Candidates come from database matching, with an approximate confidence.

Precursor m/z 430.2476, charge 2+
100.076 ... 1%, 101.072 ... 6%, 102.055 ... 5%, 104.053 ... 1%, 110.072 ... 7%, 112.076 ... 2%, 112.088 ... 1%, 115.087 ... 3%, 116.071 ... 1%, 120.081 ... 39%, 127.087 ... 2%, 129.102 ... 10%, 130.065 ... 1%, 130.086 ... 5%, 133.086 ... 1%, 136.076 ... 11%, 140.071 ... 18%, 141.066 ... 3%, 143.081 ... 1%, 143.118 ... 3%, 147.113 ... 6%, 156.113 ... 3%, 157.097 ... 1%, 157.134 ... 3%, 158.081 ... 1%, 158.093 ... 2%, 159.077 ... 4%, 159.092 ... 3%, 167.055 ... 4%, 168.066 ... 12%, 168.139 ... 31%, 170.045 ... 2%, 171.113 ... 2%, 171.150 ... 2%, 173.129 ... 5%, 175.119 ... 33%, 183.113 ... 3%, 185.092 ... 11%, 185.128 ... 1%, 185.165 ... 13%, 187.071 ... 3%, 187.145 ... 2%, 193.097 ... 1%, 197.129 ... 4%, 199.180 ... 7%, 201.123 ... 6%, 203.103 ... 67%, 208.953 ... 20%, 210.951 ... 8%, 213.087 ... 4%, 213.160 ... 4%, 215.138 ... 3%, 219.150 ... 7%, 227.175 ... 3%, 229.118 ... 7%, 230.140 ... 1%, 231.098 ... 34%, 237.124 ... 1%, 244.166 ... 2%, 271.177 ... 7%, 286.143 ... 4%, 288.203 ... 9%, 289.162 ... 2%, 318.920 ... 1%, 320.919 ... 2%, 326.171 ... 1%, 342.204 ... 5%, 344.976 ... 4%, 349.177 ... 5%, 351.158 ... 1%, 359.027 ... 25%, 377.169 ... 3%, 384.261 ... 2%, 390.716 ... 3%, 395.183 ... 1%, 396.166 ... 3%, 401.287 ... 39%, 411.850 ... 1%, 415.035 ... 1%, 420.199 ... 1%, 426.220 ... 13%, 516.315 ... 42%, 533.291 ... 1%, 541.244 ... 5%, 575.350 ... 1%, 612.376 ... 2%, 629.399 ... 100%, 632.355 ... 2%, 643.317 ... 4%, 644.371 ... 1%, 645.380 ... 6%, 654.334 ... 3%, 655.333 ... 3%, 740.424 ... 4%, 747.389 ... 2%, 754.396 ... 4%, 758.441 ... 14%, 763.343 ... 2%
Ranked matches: {"TELDIIR": "99%"}
Explained intensity: 51%
Cleavages seen: 6 of 6
Neutral mass: 858.481 Da
Residues whose order the peaks leave open: none
What each peak is: 102.06 -> E immonium, 112.09 -> R-NH3 immonium, 158.09 -> y1-NH3+, 175.12 -> y1+, 199.18 -> int(II-CO), 201.12 -> int(LD-CO), 203.10 -> a2+, 213.09 -> b2-H2O+, 227.18 -> int(II), 229.12 -> int(LD), 231.10 -> b2+, 271.18 -> y2-NH3+, 288.20 -> y2+, 326.17 -> b3-H2O+, 342.20 -> int(LDI), 384.26 -> y3-NH3+, 401.29 -> y3+, 516.32 -> y4+, 612.38 -> y5-NH3+, 629.40 -> y5+, 740.42 -> y6-H2O+, 758.44 -> y6+

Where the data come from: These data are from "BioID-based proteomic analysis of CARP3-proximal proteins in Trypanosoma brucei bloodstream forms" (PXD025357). The biological material was derived from Trypanosoma brucei. The sample: material: cells; time: bloodstream form. Digestion protease: trypsin. Run on Q Exactive. Fragment m/z values are singly charged equivalents where a charge could be assigned, and as recorded otherwise.